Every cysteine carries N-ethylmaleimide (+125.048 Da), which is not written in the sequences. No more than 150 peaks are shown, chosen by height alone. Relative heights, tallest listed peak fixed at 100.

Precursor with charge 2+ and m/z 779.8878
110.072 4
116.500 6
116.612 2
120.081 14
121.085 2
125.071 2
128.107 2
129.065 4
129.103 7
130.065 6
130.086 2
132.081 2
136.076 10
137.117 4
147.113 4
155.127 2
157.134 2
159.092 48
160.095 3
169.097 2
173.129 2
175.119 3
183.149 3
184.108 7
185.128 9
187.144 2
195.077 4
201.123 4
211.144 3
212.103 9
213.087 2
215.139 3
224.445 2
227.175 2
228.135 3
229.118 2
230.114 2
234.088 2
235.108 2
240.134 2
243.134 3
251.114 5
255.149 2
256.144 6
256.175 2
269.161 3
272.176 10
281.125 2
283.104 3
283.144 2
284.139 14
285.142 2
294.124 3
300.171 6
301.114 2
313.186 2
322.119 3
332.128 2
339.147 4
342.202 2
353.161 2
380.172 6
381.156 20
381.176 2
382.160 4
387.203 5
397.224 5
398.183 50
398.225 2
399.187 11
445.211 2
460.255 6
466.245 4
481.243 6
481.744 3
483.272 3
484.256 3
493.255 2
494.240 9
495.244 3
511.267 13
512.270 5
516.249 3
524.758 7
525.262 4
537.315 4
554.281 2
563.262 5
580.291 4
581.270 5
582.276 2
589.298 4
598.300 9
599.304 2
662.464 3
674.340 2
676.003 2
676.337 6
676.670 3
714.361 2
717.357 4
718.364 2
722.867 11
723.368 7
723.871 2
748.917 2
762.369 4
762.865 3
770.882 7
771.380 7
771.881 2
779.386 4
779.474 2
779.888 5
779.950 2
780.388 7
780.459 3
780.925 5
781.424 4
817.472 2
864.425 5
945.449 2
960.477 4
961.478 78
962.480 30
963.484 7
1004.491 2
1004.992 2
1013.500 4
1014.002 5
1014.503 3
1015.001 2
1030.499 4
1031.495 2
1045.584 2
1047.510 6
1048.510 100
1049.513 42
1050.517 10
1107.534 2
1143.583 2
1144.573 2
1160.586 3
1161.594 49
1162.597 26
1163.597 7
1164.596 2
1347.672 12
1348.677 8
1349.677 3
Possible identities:
1. NPWLSPFQEFQR[Label:13C(6)15N(4)] (near certain, 99%)
Formula: C67[13C]6H101N15[15N]4O19 | Calculated mass: 1557.7604 Da | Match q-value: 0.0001 | Protein: Electron transfer flavoprotein-ubiquinone oxidoreductase (Etf-QO, Q7JWF1) | Observed mass: 1557.761 Da
Explained peaks: imm. F = 120.081, imm. F iso1 = 121.085, imm. W = 159.092, imm. W iso1 = 160.095, internal LS-CO = 173.129, a2 = 184.108, y1 = 185.128, b2-NH3 = 195.077, internal LS = 201.123, b2 = 212.103, internal PW-CO = 256.144, internal WL-CO = 272.176, internal PW = 284.139, internal PW iso1 = 285.142, internal WL = 300.171, y2 = 313.186, b3-H2O = 380.172, b3-NH3 = 381.156, b3-H2O iso1 = 381.176, b3-NH3 iso1 = 382.160, internal WLS = 387.203, internal PWL = 397.224, b3 = 398.183, internal PWL iso1 = 398.225, b3 iso1 = 399.187, y3 = 460.255, y7++ = 481.243, y7++ iso1 = 481.744, a4 = 483.272, internal PWLS = 484.256, b4-H2O = 493.255, b4-NH3 = 494.240, b4-NH3 iso1 = 495.244, b4 = 511.267, b4 iso1 = 512.270, y8-NH3++ = 516.249, y8++ = 524.758, y8++ iso1 = 525.262, b5-H2O = 580.291, b5-NH3 = 581.270, b5-NH3 iso1 = 582.276, y4 = 589.298, b5 = 598.300, b5 iso1 = 599.304, y10++ = 674.340, y5 = 717.357, y5 iso1 = 718.364, y11++ = 722.867, y11++ iso1 = 723.368, y11++ iso2 = 723.871, parent-H2O++ = 770.882, parent-H2O++ iso1 = 771.380, parent-H2O++ iso2 = 771.881, parent++ = 779.888, parent++ iso1 = 780.388, y6 = 864.425, y7 = 961.478, y7 iso1 = 962.480, y7 iso2 = 963.484, y8-H2O = 1030.499, y8-H2O iso1 = 1031.495, y8 = 1048.510, y8 iso1 = 1049.513, y8 iso2 = 1050.517, y9-H2O = 1143.583, y9 = 1161.594, y9 iso1 = 1162.597, y9 iso2 = 1163.597, y9 iso3 = 1164.596, y10 = 1347.672, y10 iso1 = 1348.677, y10 iso2 = 1349.677

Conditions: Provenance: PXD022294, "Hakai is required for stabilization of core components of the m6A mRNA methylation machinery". Source organism: Drosophila melanogaster. Sample details: strain: S2R+; material: cells; silac mix: Hakai knockdown (heavy) vs lacZ control knockdown (light), forward. enzyme=trypsin. The mass spectrometer used was Q Exactive Plus, with HCD as the fragmentation method.